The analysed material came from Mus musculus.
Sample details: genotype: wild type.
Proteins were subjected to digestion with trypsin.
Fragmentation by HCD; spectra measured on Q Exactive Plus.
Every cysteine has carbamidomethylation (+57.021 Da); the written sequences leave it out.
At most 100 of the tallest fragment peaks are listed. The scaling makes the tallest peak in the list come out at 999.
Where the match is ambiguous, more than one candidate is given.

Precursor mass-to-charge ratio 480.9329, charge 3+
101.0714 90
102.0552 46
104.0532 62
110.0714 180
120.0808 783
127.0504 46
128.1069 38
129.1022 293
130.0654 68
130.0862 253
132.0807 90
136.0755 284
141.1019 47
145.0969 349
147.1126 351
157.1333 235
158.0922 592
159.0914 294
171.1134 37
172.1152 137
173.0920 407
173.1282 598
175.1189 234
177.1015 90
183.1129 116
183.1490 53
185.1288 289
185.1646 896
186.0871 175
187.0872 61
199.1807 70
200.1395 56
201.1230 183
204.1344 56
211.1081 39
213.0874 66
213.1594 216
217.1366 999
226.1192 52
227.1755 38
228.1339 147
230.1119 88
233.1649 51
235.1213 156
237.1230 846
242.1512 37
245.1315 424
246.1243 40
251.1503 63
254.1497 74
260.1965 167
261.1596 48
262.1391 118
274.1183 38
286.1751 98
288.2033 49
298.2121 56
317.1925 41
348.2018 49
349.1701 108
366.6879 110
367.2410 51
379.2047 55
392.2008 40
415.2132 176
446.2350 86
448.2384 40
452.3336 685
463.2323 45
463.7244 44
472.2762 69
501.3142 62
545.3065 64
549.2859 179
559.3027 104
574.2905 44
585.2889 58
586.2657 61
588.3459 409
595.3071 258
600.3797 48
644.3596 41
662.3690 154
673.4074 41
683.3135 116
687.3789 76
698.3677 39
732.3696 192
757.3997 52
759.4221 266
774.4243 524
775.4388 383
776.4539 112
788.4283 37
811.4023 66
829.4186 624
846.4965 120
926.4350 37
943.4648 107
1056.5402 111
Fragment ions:
  185.16 a2+
  829.42 y7+
  147.11 y1+
  129.10 y1-H2O+
  136.08 imm. Y
  595.31 y5+
  130.09 y1-NH3+
  213.16 b2+
  732.37 y6+
  110.07 imm. H
  415.21 y7++
  262.14 y2+
  683.31 internal PHIGYD
  1056.54 y9+
  366.69 y6++
  943.46 y8+
  286.18 internal TAL
  811.40 y7-H2O+
  348.20 internal PHI
  463.23 y8-H2O++
  463.72 y8-NH3++
  926.44 y8-NH3+
Likeliest peptide: LVTALNPHIGYDK
How sure: 99%
Modified residues: none; Molecular formula: C66H105N17O19; Calculated mass: 1439.7773 Da; Cleavages seen: 8 of 12; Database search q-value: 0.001; Neutral mass: 1439.777 Da